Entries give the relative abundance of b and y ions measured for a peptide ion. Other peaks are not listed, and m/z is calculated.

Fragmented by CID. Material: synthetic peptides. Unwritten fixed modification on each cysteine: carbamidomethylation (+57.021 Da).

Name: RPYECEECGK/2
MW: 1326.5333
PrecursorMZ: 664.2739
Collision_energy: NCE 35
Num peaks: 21
204.134 10 y(2)
254.161 16 b(2)
311.629 1 y(5)++
364.165 72 y(3)
417.224 9 b(3)
493.208 25 y(4)
537.697 5 y(8)++
546.267 33 b(4)
562.710 6 b(8)++
586.223 9 y(9)++
591.221 6 b(9)++
622.250 12 y(5)
706.298 12 b(5)
782.281 23 y(6)
835.340 49 b(6)
911.323 8 y(7)
964.383 100 b(7)
1074.387 19 y(8)
1124.414 34 b(8)
1171.439 27 y(9)
1181.435 33 b(9)

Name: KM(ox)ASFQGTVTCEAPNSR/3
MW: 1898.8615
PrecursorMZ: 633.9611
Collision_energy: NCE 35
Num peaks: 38
237.127 4 y(4)++
262.151 3 y(2)
272.646 1 y(5)++
276.138 2 b(2)
347.175 1 b(3)
355.171 2 b(6)++
376.194 2 y(3)
417.182 8 y(7)++
434.207 8 b(4)
467.706 24 y(8)++
473.247 98 y(4)
483.739 13 b(9)++
517.240 6 y(9)++
534.263 19 b(10)++
544.284 48 y(5)
567.764 3 y(10)++
581.275 6 b(5)
596.275 11 y(11)++
614.278 20 b(11)++
660.304 2 y(12)++
673.326 29 y(6)
678.800 50 b(12)++
709.334 6 b(6)
714.318 100 b(13)++
733.838 1 y(13)++
766.355 4 b(7)
777.354 1 y(14)++
812.873 1 y(15)++
819.866 3 b(15)++
833.357 31 y(7)
863.382 7 b(16)++
867.403 7 b(8)
886.391 1 y(16)++
934.405 43 y(8)
966.471 19 b(9)
1033.473 4 y(9)
1067.519 5 b(10)
1427.629 1 b(13)

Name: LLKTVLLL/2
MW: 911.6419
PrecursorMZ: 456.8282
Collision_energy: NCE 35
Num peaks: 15
132.102 7 y(1)
227.175 34 b(2)
245.186 25 y(2)
334.739 5 b(6)++
355.270 11 b(3)
358.270 13 y(3)
391.281 71 b(7)++
400.286 5 y(7)++
457.338 2 y(4)
555.386 25 b(5)
558.386 14 y(5)
668.471 47 b(6)
686.481 87 y(6)
781.555 100 b(7)
799.565 9 y(7)

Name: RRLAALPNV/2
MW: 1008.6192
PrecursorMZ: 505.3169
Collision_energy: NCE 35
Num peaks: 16
232.129 13 y(2)
249.169 4 b(4)++
284.688 18 b(5)++
313.210 9 b(2)
329.182 95 y(3)
341.230 53 b(6)++
389.756 45 b(7)++
426.294 7 b(3)
427.266 4 y(8)++
442.266 18 y(4)
497.331 100 b(4)
568.368 13 b(5)
681.452 49 b(6)
697.424 2 y(7)
853.525 5 y(8)
892.548 7 b(8)

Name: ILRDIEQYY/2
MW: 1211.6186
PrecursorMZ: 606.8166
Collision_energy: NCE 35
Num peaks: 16
182.081 9 y(1)
227.175 3 b(2)
345.145 40 y(2)
383.277 4 b(3)
434.748 9 b(7)++
473.203 5 y(3)
493.733 14 y(7)++
498.303 12 b(4)
516.280 100 b(8)++
550.275 3 y(8)++
611.388 2 b(5)
740.430 16 b(6)
830.357 1 y(6)
868.489 60 b(7)
986.458 10 y(7)
1031.552 25 b(8)

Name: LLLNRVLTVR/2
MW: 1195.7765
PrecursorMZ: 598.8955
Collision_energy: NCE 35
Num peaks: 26
175.119 29 y(1)
227.175 36 b(2)
274.187 11 y(2)
294.197 2 y(5)++
305.705 7 b(5)++
340.259 9 b(3)
355.240 11 b(6)++
372.248 9 y(6)++
375.235 31 y(3)
411.782 11 b(7)++
429.269 13 y(7)++
454.302 13 b(4)
462.305 4 b(8)++
485.811 47 y(8)++
488.319 49 y(4)
511.840 11 b(9)++
542.353 36 y(9)++
587.388 89 y(5)
610.404 31 b(5)
709.472 33 b(6)
743.489 7 y(6)
822.556 49 b(7)
857.532 7 y(7)
923.604 33 b(8)
970.616 33 y(8)
1022.672 100 b(9)

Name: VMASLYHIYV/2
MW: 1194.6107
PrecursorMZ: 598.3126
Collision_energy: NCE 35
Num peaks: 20
231.116 25 b(2)
281.150 19 y(2)
302.153 10 b(3)
389.185 4 b(4)
394.234 5 y(3)
458.241 6 b(8)++
483.258 6 y(8)++
502.269 28 b(5)
531.293 23 y(4)
539.773 94 b(9)++
548.778 10 y(9)++
665.333 5 b(6)
694.356 52 y(5)
802.392 10 b(7)
807.440 12 y(6)
894.472 32 y(7)
915.476 47 b(8)
965.509 100 y(8)
1078.539 27 b(9)
1096.550 4 y(9)

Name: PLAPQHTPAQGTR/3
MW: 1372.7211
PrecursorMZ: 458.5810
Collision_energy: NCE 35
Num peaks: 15
211.144 33 b(2)
282.181 25 b(3)
315.172 29 y(6)++
322.679 21 b(6)++
365.696 17 y(7)++
373.203 96 b(7)++
434.225 8 y(8)++
507.293 8 b(5)
546.781 50 y(10)++
582.299 88 y(11)++
629.337 100 y(6)
638.841 25 y(12)++
644.352 8 b(6)
730.384 8 y(7)
745.399 8 b(7)